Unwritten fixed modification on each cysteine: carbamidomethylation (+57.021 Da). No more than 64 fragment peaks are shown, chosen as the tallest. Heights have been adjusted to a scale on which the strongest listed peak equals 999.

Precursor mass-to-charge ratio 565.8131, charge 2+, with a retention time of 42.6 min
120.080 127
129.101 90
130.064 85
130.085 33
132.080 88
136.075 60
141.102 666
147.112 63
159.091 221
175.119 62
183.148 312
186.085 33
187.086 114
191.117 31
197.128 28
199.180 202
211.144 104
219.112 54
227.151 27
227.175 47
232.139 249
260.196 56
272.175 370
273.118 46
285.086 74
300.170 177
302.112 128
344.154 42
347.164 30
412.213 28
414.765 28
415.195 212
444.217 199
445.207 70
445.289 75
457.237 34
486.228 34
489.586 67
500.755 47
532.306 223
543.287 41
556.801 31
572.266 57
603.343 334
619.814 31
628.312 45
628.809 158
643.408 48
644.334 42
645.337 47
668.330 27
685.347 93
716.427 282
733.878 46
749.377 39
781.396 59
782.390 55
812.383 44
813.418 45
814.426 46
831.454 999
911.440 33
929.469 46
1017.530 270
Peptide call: IWDLASGQLK
Confidence: 0.99
Next best: n/a
Mods: none | Elemental formula: C52H83N13O15 | Intensity explained: 49% | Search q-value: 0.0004 | Species: Caenorhabditis elegans | Precursor neutral mass: 1129.612 Da | Residues the ladder does not order: S6-Q8
Annotation: 831.454 = y8, 272.175 = a2, 603.343 = y6, 716.427 = y7, 1017.530 = y9, 532.306 = y5, 159.091 = imm W, 415.195 = b3, 300.170 = b2, 302.112 = internal WD, 129.101 = y1-H2O, 147.112 = y1, 260.196 = y2, 500.755 = y9-NH3²⁺, 814.426 = y8-NH3, 273.118 = internal SGQ, 344.154 = internal ASGQ, 130.085 = y1-NH3, 186.085 = internal GQ, 556.801 = precursor-H2O²⁺

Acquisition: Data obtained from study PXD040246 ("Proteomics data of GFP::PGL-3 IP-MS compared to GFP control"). The sample derives from Caenorhabditis elegans. Experimental condition: material: embryos; treatment: heat stress (26 °C); extract: GFP-Trap immunoprecipitation. The enzyme used for digestion was trypsin. Instrument: Orbitrap Exploris 480; fragmentation: HCD.